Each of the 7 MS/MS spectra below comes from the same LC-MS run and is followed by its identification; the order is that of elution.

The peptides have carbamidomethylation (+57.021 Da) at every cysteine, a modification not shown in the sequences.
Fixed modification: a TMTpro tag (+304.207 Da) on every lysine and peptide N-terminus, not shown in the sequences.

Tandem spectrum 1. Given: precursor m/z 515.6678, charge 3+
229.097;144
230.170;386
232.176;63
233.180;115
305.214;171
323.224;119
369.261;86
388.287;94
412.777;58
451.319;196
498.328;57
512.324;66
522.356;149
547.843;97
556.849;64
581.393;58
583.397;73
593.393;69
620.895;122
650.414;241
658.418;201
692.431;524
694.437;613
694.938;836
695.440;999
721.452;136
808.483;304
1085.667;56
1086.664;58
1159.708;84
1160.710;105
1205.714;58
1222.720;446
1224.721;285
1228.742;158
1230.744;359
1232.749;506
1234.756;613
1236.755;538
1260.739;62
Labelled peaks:
- y1, 451.319
- y2, 522.356
- y3, 593.393
- y4, 650.414
- y5, 721.452
- y6, 808.483
- b1²⁺, 369.261
- b2²⁺, 412.777
- b5²⁺, 512.324
- b6²⁺, 547.843
- tag ion, 305.214
Sequence: KSAGAAK (90%)
Modifications: only the fixed ones
Chemical formula: C50[13C]21H124N12[15N]6O18
Cleavages seen: 6 of 6
Organism: Homo sapiens
Precursor neutral mass: 1543.982 Da

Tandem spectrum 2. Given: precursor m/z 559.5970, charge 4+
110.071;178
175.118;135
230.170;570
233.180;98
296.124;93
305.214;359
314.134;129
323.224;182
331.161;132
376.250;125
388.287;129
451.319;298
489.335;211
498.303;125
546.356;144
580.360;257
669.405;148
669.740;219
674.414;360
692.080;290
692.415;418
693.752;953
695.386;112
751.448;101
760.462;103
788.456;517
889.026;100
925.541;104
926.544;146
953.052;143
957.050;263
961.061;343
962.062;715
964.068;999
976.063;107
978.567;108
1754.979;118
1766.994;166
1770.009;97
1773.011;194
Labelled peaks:
- y1, 451.319
- y2, 580.360
- y3, 695.386
- b3²⁺, 498.303
- b3-NH3, 978.567
- tag ion, 305.214
Sequence: KEEIKDEK (90%)
Modifications: only the fixed ones
Chemical formula: C75[13C]28H175N15[15N]8O29
Cleavages seen: 4 of 7
Organism: Homo sapiens
Precursor neutral mass: 2234.359 Da

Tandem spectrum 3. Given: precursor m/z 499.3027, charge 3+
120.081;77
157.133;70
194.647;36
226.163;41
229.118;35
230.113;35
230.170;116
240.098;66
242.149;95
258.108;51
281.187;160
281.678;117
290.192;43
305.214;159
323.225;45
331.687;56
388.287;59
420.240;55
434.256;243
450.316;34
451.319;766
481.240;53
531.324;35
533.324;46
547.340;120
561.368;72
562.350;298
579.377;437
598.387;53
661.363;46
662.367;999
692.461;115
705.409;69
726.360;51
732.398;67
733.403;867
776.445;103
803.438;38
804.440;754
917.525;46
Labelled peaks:
- y1, 451.319
- y1²⁺, 226.163
- y2, 579.377
- y2²⁺, 290.192
- y3, 692.461
- b1, 434.256
- b2, 547.340
- b3, 662.367
- b4, 733.403
- b5, 804.440
- b6, 917.525
- y2-H2O, 561.368
- y2-NH3, 562.350
- y2-NH3²⁺, 281.678
- a4, 705.409
- a5, 776.445
- internal ID, 229.118
- internal LQ, 242.149
- internal DAA, 258.108
- tag ion, 305.214
Sequence: EIDAALQK (99%)
Modifications: only the fixed ones
Chemical formula: C54[13C]14H116N12[15N]4O20
Cleavages seen: 7 of 7
Organism: Homo sapiens
Precursor neutral mass: 1494.886 Da

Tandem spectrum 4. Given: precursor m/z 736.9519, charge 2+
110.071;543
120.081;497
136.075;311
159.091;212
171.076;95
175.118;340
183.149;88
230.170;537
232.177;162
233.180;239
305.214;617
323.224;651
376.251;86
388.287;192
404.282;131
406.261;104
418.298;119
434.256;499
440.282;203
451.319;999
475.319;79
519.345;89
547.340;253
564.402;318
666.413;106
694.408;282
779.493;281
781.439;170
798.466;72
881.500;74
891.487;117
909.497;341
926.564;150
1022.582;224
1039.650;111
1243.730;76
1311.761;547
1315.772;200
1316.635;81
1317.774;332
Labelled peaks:
- y1, 451.319
- y2, 564.402
- y4, 779.493
- y5, 926.564
- y6, 1039.650
- b1, 434.256
- b2, 547.340
- b3, 694.408
- b4, 781.439
- b5, 909.497
- b6, 1022.582
- b5-H2O, 891.487
- a1, 406.261
- a2, 519.345
- a3, 666.413
- a5, 881.500
- Imm-F, 120.081
- tag ion, 305.214
Sequence: ELFSQIK (99%)
Modifications: only the fixed ones
Chemical formula: C56[13C]14H115N11[15N]4O18
Cleavages seen: 6 of 6
Organism: Homo sapiens
Precursor neutral mass: 1471.889 Da

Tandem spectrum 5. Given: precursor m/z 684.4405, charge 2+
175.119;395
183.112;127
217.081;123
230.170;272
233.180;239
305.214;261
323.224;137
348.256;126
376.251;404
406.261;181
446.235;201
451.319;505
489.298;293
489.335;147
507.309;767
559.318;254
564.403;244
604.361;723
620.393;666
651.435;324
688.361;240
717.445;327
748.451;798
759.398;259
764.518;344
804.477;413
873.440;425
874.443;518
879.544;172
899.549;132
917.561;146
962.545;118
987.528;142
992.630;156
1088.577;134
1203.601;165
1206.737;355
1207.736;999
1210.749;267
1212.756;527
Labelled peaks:
- y1, 451.319
- y2, 564.403
- y3, 651.435
- y4, 764.518
- y5, 879.544
- y6, 992.630
- b1, 376.251
- b2, 489.335
- b3, 604.361
- b4, 717.445
- b5, 804.477
- b6, 917.561
- b6-H2O, 899.549
- a1, 348.256
- tag ion, 305.214
Sequence: ALDLSLK (95%)
Modifications: only the fixed ones
Chemical formula: C50[13C]14H112N10[15N]4O17
Cleavages seen: 6 of 6
Precursor neutral mass: 1366.866 Da

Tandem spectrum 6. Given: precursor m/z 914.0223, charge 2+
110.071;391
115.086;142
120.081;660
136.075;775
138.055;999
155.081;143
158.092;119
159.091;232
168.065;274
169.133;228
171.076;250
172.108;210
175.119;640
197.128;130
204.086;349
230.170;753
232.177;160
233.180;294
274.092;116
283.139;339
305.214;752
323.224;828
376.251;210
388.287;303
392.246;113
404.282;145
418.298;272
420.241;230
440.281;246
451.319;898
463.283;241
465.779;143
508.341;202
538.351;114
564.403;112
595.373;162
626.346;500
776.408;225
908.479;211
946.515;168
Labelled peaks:
- y1, 451.319
- y2, 538.351
- b1, 420.241
- b4, 776.408
- b6, 946.515
- a1, 392.246
- tag ion, 305.214
Sequence: DLQDAVTELSK (90%)
Modifications: only the fixed ones
Chemical formula: C67[13C]14H137N15[15N]4O27
Cleavages seen: 5 of 10
Organism: Homo sapiens
Precursor neutral mass: 1826.030 Da

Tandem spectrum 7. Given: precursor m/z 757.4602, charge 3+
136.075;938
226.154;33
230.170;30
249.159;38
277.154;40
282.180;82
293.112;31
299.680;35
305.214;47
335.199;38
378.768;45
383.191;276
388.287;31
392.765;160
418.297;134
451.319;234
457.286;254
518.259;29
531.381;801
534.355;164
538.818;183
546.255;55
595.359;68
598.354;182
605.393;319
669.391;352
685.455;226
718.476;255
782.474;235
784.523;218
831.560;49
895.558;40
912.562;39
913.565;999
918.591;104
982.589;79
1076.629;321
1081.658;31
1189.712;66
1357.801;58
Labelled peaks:
- y1, 451.319
- y2, 598.354
- y2²⁺, 299.680
- y3, 669.391
- y3²⁺, 335.199
- y4, 782.474
- y5, 895.558
- y6, 982.589
- y7, 1081.658
- y9, 1357.801
- b1, 418.297
- b2, 531.381
- b4, 685.455
- b5, 784.523
- b6, 913.565
- b7, 1076.629
- b8, 1189.712
- y2-CH4SO, 534.355
- y3-CH4SO, 605.393
- y4-CH4SO, 718.476
- y5-CH4SO, 831.560
- y6-CH4SO, 918.591
- internal YL-CO, 249.159
- internal YL, 277.154
- internal EY, 293.112
- internal PGVE, 383.191
- internal PGVEY, 546.255
- Imm-Y, 136.075
- tag ion, 305.214
Sequence: LIPGVEYLVSIIAM[Oxidation]K (99%)
Modifications: oxidation on M14
Chemical formula: C94[13C]14H182N18[15N]4O27S
Cleavages seen: 13 of 14
Organism: Homo sapiens
Precursor neutral mass: 2269.359 Da

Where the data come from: Sample species: Homo sapiens. Proteins were proteolysed with trypsin. The mass spectrometer used was Orbitrap Exploris 480, with HCD as the fragmentation method.